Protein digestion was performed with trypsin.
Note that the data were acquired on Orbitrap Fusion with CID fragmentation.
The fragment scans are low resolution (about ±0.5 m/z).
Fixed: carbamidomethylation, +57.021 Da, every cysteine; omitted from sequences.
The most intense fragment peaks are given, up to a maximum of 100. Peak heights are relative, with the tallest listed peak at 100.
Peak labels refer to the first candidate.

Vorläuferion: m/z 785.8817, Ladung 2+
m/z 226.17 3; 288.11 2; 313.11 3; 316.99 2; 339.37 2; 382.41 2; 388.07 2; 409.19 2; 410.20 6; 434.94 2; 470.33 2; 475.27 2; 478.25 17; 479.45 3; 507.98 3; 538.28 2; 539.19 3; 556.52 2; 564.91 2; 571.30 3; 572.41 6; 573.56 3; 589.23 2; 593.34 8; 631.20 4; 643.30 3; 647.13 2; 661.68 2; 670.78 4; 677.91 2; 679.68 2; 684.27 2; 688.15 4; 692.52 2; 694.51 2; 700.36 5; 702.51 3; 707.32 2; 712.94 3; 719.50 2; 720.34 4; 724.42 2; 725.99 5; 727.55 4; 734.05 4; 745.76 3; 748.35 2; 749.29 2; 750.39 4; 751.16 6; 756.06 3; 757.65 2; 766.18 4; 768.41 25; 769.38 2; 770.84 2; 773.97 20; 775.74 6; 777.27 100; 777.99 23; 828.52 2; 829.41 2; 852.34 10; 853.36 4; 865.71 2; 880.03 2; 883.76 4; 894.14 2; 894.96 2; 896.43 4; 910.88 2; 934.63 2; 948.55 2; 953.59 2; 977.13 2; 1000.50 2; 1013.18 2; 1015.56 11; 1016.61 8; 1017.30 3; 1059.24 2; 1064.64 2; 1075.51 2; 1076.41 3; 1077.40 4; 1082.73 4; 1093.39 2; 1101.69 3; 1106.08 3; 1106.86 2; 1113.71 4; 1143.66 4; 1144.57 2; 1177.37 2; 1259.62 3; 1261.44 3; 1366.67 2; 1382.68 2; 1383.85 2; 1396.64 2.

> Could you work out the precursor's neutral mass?
1569.749 Da, obtained as 2 × (m/z − 1.00728).

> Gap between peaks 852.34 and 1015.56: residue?
A residue mass of 163.06, that of tyrosine (Y), matches the observed gap of 163.22.

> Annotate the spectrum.
b3 = 313.11 | b4-H2O = 410.20 | y4 = 478.25 | y4 isotope = 479.45 | b5-H2O = 538.28 | b5-NH3 = 539.19 | y9^2+ = 572.41 | y5 = 593.34 | b6-NH3 = 702.51 | b6 = 719.50 | p-H2O^2+ = 777.27 | y7 = 852.34 | y7 isotope = 853.36 | y8 = 1015.56 | y8 isotope = 1016.61 | b9-H2O = 1075.51 | y9 = 1143.66 | y9 isotope = 1144.57 | b12 = 1396.64

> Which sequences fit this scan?
- QALDKYCVDMTAR - 0.99

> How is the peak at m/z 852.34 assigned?
Peak m/z 852.34 -> y7: the last 7 residues (CVDMTAR), charge 1+.

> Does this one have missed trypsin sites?
1, after K5.

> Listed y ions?
y4, y5, y7, y8 and y9.

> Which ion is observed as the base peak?
The signal at m/z 777.27 corresponds to p-H2O^2+, namely the whole peptide after loss of water.